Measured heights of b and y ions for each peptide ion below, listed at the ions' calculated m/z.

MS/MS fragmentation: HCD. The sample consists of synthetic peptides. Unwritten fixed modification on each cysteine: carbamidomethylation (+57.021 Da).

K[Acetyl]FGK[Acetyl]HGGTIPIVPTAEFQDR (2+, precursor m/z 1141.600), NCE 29
175.119: 18 "y1+"
318.181: 7 "b2+"
375.203: 5 "b3+"
418.204: 2 "y3+"
545.308: 11 "b4+"
565.273: 11 "y4+"
682.367: 29 "b5+"
693.375: 4 "y12++"
694.315: 2 "y5+"
739.389: 13 "b6+"
765.353: 4 "y6+"
796.410: 7 "b7+"
869.450: 14 "y16++"
897.458: 19 "b8+"
954.502: 2 "y17++"
963.453: 89 "y8+"
983.013: 6 "y18++"
1010.542: 57 "b9+"
1056.547: 3 "y19++"
1062.521: 17 "y9+"
1175.605: 1 "y10+"
1220.679: 12 "b11+"
1272.658: 100 "y11+"
1319.747: 26 "b12+"
1385.742: 10 "y12+"
1486.790: 4 "y13+"
1543.812: 7 "y14+"
1600.833: 23 "y15+"
1737.892: 7 "y16+"

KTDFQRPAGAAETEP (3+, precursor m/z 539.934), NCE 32
116.071: 100 "y1+"
173.092: 2 "b3++"
230.150: 2 "b2+"
245.113: 1 "y2+"
345.177: 4 "b3+"
472.751: 1 "b8++"
501.262: 2 "b9++"
536.780: 10 "b10++"
563.778: 3 "y11++"
572.299: 21 "b11++"
620.304: 1 "b5+"
636.820: 32 "b12++"
637.312: 19 "y12++"
687.344: 26 "b13++"
751.865: 21 "b14++"
776.405: 3 "b6+"
944.495: 1 "b8+"
1072.553: 2 "b10+"
1126.549: 2 "y11+"
1143.591: 2 "b11+"
1272.633: 2 "b12+"
1273.617: 2 "y12+"

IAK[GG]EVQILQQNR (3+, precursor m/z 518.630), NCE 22
175.119: 2 "y1+"
185.128: 9 "b2+"
273.143: 6 "y4++"
289.162: 7 "y2+"
328.192: 5 "b5++"
329.685: 22 "y5++"
386.227: 9 "y6++"
392.222: 35 "b6++"
417.220: 29 "y3+"
427.266: 4 "b3+"
448.764: 32 "b7++"
450.257: 5 "y7++"
499.791: 1 "y8++"
505.306: 11 "b8++"
545.279: 100 "y4+"
556.309: 4 "b4+"
569.335: 4 "b9++"
633.364: 2 "b10++"
655.377: 11 "b5+"
658.363: 68 "y5+"
685.381: 27 "y10++"
720.900: 16 "y11++"
771.447: 31 "y6+"
783.436: 42 "b6+"
896.520: 31 "b7+"
899.506: 3 "y7+"
1009.604: 4 "b8+"

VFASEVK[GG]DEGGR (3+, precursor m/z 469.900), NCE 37
175.119: 8 "y1+"
232.140: 5 "y2+"
247.144: 25 "b2+"
289.162: 39 "y3+"
318.181: 3 "b3+"
388.188: 11 "y6++"
418.204: 63 "y4+"
437.723: 13 "y7++"
502.244: 1 "y8++"
533.231: 100 "y5+"
545.760: 3 "y9++"
581.278: 1 "y10++"
775.369: 75 "y6+"
874.438: 34 "y7+"
1003.480: 14 "y8+"
1090.512: 18 "y9+"
1161.549: 4 "y10+"

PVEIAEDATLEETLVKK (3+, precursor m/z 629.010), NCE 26
147.113: 6 "y1+"
197.128: 33 "b2+"
275.208: 9 "y2+"
326.171: 20 "b3+"
374.276: 3 "y3+"
423.750: 3 "y7++"
439.255: 9 "b4+"
480.292: 9 "y8++"
510.292: 8 "b5+"
530.816: 8 "y9++"
566.335: 4 "y10++"
588.408: 7 "y5+"
623.848: 5 "y11++"
639.335: 5 "b6+"
688.369: 8 "y12++"
717.451: 13 "y6+"
723.888: 32 "y13++"
754.362: 11 "b7+"
780.430: 26 "y14++"
825.399: 9 "b8+"
844.951: 100 "y15++"
846.493: 31 "y7+"
894.485: 25 "y16++"
926.447: 9 "b9+"
959.577: 16 "y8+"
1060.625: 8 "y9+"
1131.662: 3 "y10+"
1168.573: 1 "b11+"
1246.689: 4 "y11+"
1446.769: 2 "y13+"